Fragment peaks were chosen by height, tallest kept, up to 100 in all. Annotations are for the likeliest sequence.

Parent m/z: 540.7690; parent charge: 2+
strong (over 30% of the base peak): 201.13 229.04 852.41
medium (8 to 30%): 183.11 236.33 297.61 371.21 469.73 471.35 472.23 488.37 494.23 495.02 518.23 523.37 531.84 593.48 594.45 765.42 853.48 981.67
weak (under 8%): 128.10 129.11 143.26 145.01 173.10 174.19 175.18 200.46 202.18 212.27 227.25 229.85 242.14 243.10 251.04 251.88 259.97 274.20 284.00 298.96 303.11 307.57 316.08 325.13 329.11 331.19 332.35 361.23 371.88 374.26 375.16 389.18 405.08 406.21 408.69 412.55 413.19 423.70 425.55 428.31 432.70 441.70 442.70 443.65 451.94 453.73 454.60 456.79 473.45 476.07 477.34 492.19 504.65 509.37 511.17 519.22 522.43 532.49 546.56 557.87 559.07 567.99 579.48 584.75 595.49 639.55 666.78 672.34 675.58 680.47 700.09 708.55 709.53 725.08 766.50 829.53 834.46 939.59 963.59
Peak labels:
ion	m/z
y1	175.18
a2	201.13
b2	229.04
y2	274.20
y5++	297.61
b3	316.08
b5	488.37
y4	494.23
p-H2O++	531.84
y5	593.48
y5 M+1	594.45
y7	765.42
y7 M+1	766.50
y8-H2O	834.46
y8	852.41
y8 M+1	853.48
y9	981.67
Sequence: VESGDVGYVR
Confidence: firm
Modifications: none; Formula: C46H73N13O17; Calculated mass: 1079.5247 Da; Error: -1.2 ppm; Intensity explained: 48%; Bond coverage: 7 of 9; Protein match: Peptidase S41 (BK022_26465, A0A1S1NZK6); Protein's organism: Methylorubrum extorquens

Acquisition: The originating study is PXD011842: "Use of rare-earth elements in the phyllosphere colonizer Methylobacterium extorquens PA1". Taxon: Methylorubrum extorquens PA1. Conditions of this sample: strain: PA1; material: bacterial cells. Enzymatic digestion was performed using trypsin. Fragment spectra were generated by HCD and measured on Orbitrap Fusion. MS2 resolution: low (0.5 m/z tolerance).